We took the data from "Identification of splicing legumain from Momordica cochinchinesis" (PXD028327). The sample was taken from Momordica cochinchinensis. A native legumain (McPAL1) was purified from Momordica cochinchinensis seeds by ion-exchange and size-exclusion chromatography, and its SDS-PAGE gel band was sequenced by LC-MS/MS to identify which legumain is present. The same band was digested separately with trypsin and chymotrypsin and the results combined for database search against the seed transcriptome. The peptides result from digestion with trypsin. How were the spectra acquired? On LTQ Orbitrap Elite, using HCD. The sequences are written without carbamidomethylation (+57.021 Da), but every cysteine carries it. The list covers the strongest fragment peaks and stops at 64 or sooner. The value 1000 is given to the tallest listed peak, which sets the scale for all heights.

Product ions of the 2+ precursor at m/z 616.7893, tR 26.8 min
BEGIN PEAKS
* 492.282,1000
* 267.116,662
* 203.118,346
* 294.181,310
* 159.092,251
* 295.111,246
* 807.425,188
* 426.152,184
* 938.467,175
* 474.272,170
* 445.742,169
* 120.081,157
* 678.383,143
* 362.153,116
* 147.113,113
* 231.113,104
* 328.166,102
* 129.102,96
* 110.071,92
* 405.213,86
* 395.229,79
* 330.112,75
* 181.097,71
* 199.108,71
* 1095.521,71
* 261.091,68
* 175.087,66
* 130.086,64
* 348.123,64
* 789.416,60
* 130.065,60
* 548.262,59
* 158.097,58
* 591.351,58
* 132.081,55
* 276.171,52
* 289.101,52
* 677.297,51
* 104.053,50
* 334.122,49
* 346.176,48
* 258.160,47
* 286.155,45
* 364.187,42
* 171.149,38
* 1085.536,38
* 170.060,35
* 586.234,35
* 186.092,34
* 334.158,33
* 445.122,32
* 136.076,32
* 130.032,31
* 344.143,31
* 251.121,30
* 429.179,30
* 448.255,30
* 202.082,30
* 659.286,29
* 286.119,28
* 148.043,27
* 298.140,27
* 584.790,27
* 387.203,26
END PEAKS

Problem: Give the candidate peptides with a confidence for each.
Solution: M(ox)FMESVPTFK
Confidence: confident, 99%
Other candidates: none found

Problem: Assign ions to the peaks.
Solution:
* 147.11 = y1
* 294.18 = y2
* 395.23 = y3
* 492.28 = y4
* 591.35 = y5
* 678.38 = y6
* 807.43 = y7
* 938.47 = y8
* 1085.54 = y9
* 295.11 = b2
* 426.15 = b3
* 129.10 = y1-H2O
* 130.09 = y1-NH3
* 276.17 = y2-H2O
* 474.27 = y4-H2O
* 789.42 = y7-H2O
* 231.11 = b2-CH4SO
* 362.15 = b3-CH4SO
* 677.30 = b6-CH4SO
* 267.12 = a2
* 584.79 = precursor-CH4SO^2
* 181.10 = int. PT-H2O
* 199.11 = int. PT
* 261.09 = int. ME
* 328.17 = int. PTF-H2O
* 330.11 = int. MES-H2O
* 346.18 = int. PTF
* 348.12 = int. MES
* 104.05 = M immonium
* 120.08 = F immonium